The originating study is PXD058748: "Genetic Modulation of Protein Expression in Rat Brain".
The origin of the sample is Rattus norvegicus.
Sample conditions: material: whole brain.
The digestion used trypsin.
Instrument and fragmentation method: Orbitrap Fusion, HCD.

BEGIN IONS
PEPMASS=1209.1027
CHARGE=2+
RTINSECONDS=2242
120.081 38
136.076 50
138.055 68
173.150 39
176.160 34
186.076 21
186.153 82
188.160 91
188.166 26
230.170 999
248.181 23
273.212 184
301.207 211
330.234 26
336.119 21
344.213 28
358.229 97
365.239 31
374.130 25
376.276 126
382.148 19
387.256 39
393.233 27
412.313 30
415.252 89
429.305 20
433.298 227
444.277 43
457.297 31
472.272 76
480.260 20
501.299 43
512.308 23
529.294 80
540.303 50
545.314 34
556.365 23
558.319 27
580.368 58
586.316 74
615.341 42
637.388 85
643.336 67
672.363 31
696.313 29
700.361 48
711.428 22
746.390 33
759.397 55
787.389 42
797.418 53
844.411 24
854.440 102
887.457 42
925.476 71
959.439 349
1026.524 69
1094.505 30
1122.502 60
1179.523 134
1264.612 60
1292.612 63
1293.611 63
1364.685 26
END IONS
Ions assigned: 376.276 y1 +K(tmt), 433.298 y2 +G, 580.368 y3 +F, 637.388 y4 +G, 797.418 y5 +C(cam), 854.440 y6 +G, 925.476 y7 +A, 1026.524 y8 +T, 301.207 b1 +(tmt)-A, 358.229 b2 +G, 415.252 b3 +G, 472.272 b4 +G, 529.294 b5 +G, 586.316 b6 +G, 643.336 b7 +G, 700.361 b8 +G, 787.389 b9 +S, 844.411 b10 +G, 959.439 b11 +D, 1122.502 b12 +Y, 1179.523 b13 +G, 1292.612 b14 +L, 273.212 a1, 330.234 a2, 387.256 a3, 444.277 a4, 501.299 a5, 558.319 a6, 615.341 a7, 672.363 a8, 759.397 a9, 1094.505 a12, 1264.612 a14, 336.119 internal-GDY, 120.081 imm. F, 136.076 imm. Y, 230.170 intact tag, 1293.611 b14 iso1
Best match: (tmt)-AGGGGGGGSGDYGLVTAGC(cam)GFGK(tmt)
Confidence: 0.99
Molecular formula: C97[13C]8H163N27[15N]2O34S | Monoisotopic mass: 2416.1847 Da | Explained intensity: 81% | Bond coverage: 22 of 22 | Neutral mass: 2416.191 Da | Residues whose order the peaks leave open: none